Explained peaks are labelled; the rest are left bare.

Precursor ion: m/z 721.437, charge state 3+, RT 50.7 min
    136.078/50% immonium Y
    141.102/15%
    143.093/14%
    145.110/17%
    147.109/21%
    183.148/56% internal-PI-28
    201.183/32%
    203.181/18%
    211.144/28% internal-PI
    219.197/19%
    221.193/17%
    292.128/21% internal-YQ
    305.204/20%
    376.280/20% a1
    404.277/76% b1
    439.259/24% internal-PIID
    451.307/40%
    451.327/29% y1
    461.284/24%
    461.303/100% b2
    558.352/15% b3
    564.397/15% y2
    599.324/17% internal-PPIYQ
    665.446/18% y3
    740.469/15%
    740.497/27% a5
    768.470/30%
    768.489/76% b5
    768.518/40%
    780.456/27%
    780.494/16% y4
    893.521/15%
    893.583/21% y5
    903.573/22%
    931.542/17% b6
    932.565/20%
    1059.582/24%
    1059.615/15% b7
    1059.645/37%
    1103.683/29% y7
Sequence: (itraq8)-VGPPIYQPIIDTLK(itraq8) [almost certain, 99%]
Mods: an iTRAQ 8-plex tag on the N-terminus and an iTRAQ 8-plex tag on K14 | Chemical formula: C88[13C]14H168N22[15N]2O26 | Theoretical neutral mass: 2161.2972 Da | Share of listed intensity explained: 59% | Backbone bonds with an ion: 11 of 13 | Organism: Thermococcus eurythermalis | Precursor neutral mass: 2161.289 Da

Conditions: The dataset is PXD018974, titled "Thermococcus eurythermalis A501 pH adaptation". The sample originates from Thermococcus eurythermalis. Sample conditions: strain: A501; material: cells; medium: Thermococcales rich medium; time: mid-exponential phase; mixed conditions: pH 4, pH 7 (control), pH 9; genome: CP008887-CP008888. Enzyme used for proteolysis: trypsin. Which instrument? TripleTOF 5600.